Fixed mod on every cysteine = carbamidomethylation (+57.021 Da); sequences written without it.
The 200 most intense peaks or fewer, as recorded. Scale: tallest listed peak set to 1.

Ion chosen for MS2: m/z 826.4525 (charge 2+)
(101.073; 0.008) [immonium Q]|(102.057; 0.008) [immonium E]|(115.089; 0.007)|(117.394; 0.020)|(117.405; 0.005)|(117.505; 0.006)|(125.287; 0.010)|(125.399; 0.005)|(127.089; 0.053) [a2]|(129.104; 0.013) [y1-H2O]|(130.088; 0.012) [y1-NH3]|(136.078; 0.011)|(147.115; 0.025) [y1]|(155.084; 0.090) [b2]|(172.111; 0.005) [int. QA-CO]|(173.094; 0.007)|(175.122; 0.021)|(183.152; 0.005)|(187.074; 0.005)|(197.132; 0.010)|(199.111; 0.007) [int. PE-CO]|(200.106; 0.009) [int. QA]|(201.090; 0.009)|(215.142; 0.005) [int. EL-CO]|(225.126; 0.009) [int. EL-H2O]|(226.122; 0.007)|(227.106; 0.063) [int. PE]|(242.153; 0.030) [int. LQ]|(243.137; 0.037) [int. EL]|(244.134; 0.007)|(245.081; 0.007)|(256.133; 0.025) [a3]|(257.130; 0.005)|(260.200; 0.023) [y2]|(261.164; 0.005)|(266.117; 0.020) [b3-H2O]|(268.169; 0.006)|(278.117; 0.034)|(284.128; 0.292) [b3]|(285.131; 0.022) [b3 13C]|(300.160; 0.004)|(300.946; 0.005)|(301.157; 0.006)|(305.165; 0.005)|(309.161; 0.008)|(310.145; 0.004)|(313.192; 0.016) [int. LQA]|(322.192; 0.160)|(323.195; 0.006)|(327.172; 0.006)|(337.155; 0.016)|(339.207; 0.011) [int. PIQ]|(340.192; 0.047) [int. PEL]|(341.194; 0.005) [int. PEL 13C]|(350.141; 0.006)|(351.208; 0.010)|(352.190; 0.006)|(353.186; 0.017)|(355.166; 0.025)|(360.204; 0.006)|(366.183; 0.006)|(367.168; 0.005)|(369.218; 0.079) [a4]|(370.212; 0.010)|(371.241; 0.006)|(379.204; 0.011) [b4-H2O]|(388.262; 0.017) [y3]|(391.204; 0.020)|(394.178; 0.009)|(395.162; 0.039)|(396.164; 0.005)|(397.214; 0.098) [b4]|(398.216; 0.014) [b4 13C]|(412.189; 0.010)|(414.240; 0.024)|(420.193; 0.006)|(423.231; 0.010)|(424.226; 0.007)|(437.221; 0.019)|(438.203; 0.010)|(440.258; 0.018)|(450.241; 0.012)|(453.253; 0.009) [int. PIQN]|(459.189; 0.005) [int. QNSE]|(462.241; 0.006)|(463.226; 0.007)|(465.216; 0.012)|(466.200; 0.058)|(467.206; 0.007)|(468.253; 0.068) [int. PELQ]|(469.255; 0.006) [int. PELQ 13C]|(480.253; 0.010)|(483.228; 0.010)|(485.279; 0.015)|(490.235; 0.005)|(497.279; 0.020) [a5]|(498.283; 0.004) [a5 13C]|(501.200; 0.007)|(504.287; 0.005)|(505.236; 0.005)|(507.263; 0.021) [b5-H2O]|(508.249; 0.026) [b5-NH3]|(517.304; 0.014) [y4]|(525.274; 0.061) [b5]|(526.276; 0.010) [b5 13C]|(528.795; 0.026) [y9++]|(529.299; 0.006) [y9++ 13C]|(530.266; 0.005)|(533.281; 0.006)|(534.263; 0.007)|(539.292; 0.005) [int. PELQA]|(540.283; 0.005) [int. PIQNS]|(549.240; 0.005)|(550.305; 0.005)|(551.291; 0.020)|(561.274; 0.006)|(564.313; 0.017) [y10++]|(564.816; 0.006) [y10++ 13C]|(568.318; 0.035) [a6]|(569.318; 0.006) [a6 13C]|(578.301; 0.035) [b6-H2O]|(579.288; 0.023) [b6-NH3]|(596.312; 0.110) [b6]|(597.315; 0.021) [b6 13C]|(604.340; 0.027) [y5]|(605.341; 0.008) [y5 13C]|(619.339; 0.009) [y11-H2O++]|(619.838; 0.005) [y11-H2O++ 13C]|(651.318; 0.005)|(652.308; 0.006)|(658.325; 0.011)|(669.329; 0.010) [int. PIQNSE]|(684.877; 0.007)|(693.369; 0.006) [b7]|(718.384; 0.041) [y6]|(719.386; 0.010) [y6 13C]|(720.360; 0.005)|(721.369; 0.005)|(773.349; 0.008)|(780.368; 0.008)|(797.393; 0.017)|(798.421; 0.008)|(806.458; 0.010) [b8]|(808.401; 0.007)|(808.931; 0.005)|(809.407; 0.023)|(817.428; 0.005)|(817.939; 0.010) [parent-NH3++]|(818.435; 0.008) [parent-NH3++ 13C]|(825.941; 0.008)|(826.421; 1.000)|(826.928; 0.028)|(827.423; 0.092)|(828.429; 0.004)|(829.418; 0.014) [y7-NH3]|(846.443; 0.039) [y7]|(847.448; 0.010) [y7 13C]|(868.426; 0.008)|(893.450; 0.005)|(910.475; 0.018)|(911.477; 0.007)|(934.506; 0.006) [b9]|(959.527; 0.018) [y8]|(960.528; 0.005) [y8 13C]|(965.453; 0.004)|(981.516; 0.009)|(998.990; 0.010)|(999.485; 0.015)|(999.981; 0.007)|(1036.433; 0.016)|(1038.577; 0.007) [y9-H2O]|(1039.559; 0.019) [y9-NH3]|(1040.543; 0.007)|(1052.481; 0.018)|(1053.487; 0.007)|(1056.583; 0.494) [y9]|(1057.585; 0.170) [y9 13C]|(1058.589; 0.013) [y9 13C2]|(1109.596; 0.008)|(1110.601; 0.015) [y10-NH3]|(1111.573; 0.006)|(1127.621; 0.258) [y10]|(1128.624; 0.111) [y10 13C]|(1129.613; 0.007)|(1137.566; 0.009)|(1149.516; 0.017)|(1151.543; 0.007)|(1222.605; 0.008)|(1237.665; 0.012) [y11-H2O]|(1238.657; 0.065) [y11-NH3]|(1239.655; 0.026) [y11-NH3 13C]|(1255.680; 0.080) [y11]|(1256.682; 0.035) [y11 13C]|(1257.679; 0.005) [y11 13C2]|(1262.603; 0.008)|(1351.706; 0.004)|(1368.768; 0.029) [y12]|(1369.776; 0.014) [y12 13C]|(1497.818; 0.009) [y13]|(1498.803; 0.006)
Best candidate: GPELQAPIQNSEQLK 0.99
Explained intensity: 57% | Source protein: D-alanine--D-alanine ligase (ddl, A0A1D2KKK7) | Residues: 51-65 | Precursor neutral mass: 1650.890 Da
Probably mixed in: YNIILSNSDNNEEK (2+), giving 278.117 b2; 391.204 b3; 504.287 b4; 1036.433 y9; 1149.516 y10; 1262.603 y11

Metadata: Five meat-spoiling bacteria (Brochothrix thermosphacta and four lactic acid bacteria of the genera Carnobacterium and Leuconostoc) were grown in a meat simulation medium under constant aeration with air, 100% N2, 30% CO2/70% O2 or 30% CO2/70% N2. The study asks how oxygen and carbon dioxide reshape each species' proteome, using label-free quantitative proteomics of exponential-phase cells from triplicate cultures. Recorded for this sample: material: bacterial cells; medium: meat simulation medium; time: exponential growth phase. Peptides were produced with trypsin as the protease. MS instrument: Q Exactive HF-X | fragmentation: HCD.